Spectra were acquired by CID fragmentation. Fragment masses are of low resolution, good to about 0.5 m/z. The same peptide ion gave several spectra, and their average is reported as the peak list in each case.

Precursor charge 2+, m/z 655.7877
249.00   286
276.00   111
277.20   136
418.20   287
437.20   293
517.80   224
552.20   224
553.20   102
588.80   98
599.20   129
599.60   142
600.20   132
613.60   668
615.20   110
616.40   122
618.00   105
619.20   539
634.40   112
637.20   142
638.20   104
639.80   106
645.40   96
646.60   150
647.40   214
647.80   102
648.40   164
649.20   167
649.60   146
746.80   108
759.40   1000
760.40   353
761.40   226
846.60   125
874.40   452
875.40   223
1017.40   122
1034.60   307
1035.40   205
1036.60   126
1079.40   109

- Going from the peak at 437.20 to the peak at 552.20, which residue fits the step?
  It works out to 115.00, which fits aspartate (D) (residue mass 115.03).

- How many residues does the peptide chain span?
  Number of residues: 11.

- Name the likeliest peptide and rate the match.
  LYC[+57.0215]DPEDSVGR
Conf.: confident

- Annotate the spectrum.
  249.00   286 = unassigned
276.00   111 = unassigned
277.20   136 = b2
418.20   287 = y4
437.20   293 = b3
517.80   224 = y9(2+)
552.20   224 = b4
553.20   102 = b4 iso1
588.80   98 = unassigned
599.20   129 = y10(2+)
599.60   142 = unassigned
600.20   132 = unassigned
613.60   668 = unassigned
615.20   110 = unassigned
616.40   122 = unassigned
618.00   105 = unassigned
619.20   539 = unassigned
634.40   112 = unassigned
637.20   142 = unassigned
638.20   104 = unassigned
639.80   106 = unassigned
645.40   96 = unassigned
646.60   150 = unassigned
647.40   214 = unassigned
647.80   102 = unassigned
648.40   164 = unassigned
649.20   167 = b5
649.60   146 = unassigned
746.80   108 = unassigned
759.40   1000 = y7
760.40   353 = y7 iso1
761.40   226 = unassigned
846.60   125 = unassigned
874.40   452 = y8
875.40   223 = y8 iso1
1017.40   122 = y9-NH3
1034.60   307 = y9
1035.40   205 = y9 iso1
1036.60   126 = unassigned
1079.40   109 = b9

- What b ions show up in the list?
  b2, b3, b4, b5 and b9.

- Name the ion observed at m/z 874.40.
  The peak at m/z 874.40 is the ion y8, which here means the last 8 residues (DPEDSVGR), charge 1+.

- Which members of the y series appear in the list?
  y4, y7, y8, y9 and y10.

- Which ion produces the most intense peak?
  m/z 759.40 = y7; the last 7 residues (PEDSVGR), charge 1+.